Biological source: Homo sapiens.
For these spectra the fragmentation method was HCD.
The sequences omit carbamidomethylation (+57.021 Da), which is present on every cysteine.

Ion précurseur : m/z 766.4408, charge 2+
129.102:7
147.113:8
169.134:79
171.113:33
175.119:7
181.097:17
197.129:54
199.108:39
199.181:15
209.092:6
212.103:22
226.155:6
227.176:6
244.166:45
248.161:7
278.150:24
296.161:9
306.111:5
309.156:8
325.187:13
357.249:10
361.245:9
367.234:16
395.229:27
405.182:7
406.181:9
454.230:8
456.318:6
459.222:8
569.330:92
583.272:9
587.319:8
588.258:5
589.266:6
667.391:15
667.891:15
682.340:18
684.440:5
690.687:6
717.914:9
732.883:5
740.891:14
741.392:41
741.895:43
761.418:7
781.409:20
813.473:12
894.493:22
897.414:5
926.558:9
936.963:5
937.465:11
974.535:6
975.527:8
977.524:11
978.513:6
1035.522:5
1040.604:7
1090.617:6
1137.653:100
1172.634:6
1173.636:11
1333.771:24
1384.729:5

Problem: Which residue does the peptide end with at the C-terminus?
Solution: K (lysine).

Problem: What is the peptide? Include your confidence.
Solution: PTPVPNIEEVVLPK
Match confidence: 0.99

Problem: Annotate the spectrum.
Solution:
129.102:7 y1-H2O
147.113:8 y1
169.134:79 int PV-CO
171.113:33 a2
175.119:7 ?
181.097:17 b2-H2O
197.129:54 int PV
199.108:39 b2
199.181:15 ?
209.092:6 ?
212.103:22 int PN
226.155:6 y2-H2O
227.176:6 ?
244.166:45 y2
248.161:7 ?
278.150:24 b3-H2O
296.161:9 b3
306.111:5 ?
309.156:8 ?
325.187:13 int PNI
357.249:10 y3
361.245:9 ?
367.234:16 a4
395.229:27 b4
405.182:7 ?
406.181:9 ?
454.230:8 int PNIE
456.318:6 y4
459.222:8 ?
569.330:92 y10(2+)
583.272:9 int PNIEE
587.319:8 ?
588.258:5 ?
589.266:6 ?
667.391:15 y12(2+)
667.891:15 y12(2+) M+1
682.340:18 int PNIEEV
684.440:5 ?
690.687:6 ?
717.914:9 y13(2+)
732.883:5 ?
740.891:14 ?
741.392:41 ?
741.895:43 ?
761.418:7 ?
781.409:20 ?
813.473:12 y7
894.493:22 ?
897.414:5 ?
926.558:9 y8
936.963:5 ?
937.465:11 ?
974.535:6 ?
975.527:8 ?
977.524:11 ?
978.513:6 ?
1035.522:5 ?
1040.604:7 y9
1090.617:6 ?
1137.653:100 y10
1172.634:6 ?
1173.636:11 ?
1333.771:24 y12
1384.729:5 ?

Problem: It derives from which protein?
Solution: SWI/SNF complex subunit SMARCC1 (SMARCC1, Q92922), residues 374 to 387.

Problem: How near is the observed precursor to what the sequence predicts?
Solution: The m/z should be 766.4401 in theory, so the error is +0.8 ppm.

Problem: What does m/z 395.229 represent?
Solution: Peak m/z 395.229 -> b4: the first 4 residues (PTPV), charge 1+.

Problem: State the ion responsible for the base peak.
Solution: m/z 1137.653: y10, the last 10 residues (PNIEEVVLPK), charge 1+.